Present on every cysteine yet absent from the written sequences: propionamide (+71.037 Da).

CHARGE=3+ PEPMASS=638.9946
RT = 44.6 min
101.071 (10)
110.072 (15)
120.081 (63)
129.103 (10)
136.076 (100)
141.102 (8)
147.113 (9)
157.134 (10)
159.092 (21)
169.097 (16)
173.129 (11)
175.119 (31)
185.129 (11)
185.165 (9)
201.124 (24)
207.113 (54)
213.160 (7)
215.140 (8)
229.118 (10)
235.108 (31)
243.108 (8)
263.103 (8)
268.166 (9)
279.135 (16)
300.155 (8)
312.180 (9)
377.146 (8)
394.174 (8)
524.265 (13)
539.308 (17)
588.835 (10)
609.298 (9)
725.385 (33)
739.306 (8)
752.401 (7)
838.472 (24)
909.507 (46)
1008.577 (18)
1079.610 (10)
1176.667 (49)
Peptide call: YAFDNQPAVALWNLHR [confident]
PTMs: none
Molecular formula: C89H127N25O23
Calculated monoisotopic mass: 1913.9537 Da
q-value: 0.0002
Measured neutral mass: 1913.962 Da
Order not shown by the fragments: Y1-A2, F3-Q6, N13-L14
Ions assigned: imm Q = 101.07, imm H = 110.07, imm F = 120.08, imm Y = 136.08, internal-PA-CO = 141.10, internal-AL-CO = 157.13, imm W = 159.09, internal-PA = 169.10, y1 = 175.12, internal-AL = 185.13, a2 = 207.11, b2 = 235.11, internal-NQ = 243.11, internal-FD = 263.10, internal-PAV = 268.17, y2 = 312.18, internal-FDN = 377.15, y4 = 539.31, y10++ = 588.84, y5 = 725.39, b6 = 739.31, y6 = 838.47, y7 = 909.51, y8 = 1008.58, y9 = 1079.61, y10 = 1176.67

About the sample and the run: Proteins were proteolysed with trypsin. For these measurements the instrument was Q Exactive.